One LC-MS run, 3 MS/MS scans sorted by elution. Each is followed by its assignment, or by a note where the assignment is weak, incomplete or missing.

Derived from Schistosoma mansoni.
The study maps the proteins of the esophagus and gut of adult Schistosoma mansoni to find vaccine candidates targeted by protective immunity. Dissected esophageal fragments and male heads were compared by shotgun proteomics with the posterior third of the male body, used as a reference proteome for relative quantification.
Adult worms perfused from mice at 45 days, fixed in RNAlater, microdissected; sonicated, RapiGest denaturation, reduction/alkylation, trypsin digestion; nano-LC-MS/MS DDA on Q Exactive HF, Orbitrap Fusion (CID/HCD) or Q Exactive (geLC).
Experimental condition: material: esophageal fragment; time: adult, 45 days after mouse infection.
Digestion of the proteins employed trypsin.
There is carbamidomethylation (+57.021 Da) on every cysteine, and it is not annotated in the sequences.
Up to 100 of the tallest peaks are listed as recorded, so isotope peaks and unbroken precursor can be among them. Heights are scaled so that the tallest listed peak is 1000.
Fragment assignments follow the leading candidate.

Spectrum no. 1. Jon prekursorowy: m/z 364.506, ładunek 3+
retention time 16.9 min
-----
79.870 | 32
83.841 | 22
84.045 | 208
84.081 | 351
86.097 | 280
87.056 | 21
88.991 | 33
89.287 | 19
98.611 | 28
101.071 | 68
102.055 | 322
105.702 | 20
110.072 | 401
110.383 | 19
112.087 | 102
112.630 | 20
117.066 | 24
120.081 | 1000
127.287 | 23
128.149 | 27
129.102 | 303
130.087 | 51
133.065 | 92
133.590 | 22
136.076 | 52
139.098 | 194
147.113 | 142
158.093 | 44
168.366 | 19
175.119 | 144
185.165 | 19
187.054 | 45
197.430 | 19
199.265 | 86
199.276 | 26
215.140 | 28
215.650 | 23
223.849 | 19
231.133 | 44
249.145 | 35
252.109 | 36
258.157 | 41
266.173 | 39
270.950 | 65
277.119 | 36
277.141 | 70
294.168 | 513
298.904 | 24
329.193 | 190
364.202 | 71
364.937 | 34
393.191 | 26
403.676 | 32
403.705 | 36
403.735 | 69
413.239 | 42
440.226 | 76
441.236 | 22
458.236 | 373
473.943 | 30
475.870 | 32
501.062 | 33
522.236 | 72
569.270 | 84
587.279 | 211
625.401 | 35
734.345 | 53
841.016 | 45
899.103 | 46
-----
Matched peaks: 175.12 y1 +R, 393.19 y3 +AM[+15.9949], 522.24 y4 +E, 294.17 b2 +RH, 441.24 b3 +F, 158.09 y1-NH3, 258.16 y2-CH4SO, 329.19 y3-CH4SO, 458.24 y4-CH4SO, 587.28 y5-CH4SO, 734.35 y6-CH4SO, 277.14 b2-NH3, 266.17 a2, 413.24 a3, 84.05 imm(E-H2O), 102.06 imm(E), 110.07 imm(H), 112.09 imm(R-NH3), 120.08 imm(F)
Match: RHFEEAM[+15.9949]R - very high

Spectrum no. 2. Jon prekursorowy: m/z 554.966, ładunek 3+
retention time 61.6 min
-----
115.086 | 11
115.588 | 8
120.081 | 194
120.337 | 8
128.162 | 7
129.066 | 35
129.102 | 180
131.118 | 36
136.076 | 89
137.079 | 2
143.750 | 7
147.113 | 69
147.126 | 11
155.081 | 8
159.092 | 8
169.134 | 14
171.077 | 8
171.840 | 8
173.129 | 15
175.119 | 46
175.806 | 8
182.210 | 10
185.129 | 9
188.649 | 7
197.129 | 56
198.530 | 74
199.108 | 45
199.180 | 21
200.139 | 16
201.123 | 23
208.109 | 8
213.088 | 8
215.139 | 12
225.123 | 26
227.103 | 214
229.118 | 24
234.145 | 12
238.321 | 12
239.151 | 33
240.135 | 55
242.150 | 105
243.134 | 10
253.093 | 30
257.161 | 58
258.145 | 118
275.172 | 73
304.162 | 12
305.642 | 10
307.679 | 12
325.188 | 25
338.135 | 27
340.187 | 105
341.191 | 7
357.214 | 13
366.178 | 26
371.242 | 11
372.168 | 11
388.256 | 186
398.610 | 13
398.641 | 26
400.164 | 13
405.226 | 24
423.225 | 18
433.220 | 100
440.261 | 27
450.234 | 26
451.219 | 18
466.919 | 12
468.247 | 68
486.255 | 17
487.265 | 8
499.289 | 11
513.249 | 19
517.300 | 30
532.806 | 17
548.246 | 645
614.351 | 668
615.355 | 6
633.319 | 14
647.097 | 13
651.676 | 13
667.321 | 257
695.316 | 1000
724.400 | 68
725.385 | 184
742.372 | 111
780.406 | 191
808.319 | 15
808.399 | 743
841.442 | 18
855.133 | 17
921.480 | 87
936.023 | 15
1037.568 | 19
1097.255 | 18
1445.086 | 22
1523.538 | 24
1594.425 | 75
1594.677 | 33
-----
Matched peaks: 147.11 y1 +K, 275.17 y2 +Q, 388.26 y3 +I, 517.30 y4 +E, 614.35 y5 +P, 307.68 y5++, 433.22 b4, 548.25 b5 +D, 695.32 b6 +F, 808.40 b7 +I, 921.48 b8 +L, 129.10 y1-H2O, 257.16 y2-H2O, 258.15 y2-NH3, 499.29 y4-H2O, 724.40 y6-H2O, 725.39 y6-NH3, 208.11 b4-H2O++, 155.08 a2, 405.23 a4, 667.32 a6, 780.41 a7, 185.13 internal AI, 199.11 internal PE-CO, 215.14 internal EI-CO, 225.12 internal EI-H2O, 227.10 internal PE, 242.15 internal LQ, 243.13 internal EI, 253.09 internal HD, 340.19 internal PEI, 366.18 internal IHD, 400.16 internal HDF, 468.25 internal LQPE, 513.25 internal IHDF, 120.08 imm(F), 341.19 internal PEI isotope, 615.36 y5 isotope
Match: [-17.0265]-QAIHDFILQPEIQK - very high

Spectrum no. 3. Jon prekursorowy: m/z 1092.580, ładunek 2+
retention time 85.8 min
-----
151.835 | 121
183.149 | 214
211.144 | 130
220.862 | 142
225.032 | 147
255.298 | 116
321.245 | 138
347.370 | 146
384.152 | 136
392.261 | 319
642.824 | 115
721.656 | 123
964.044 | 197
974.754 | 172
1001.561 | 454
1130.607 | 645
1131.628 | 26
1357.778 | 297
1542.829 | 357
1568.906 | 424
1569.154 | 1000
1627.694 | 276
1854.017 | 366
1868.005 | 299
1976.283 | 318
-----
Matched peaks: 1001.56 y10, 1130.61 y11 +E, 1542.83 y15, 1854.02 y18 +PIT
Match: TNDPITADLIEGLITGSNLAR - low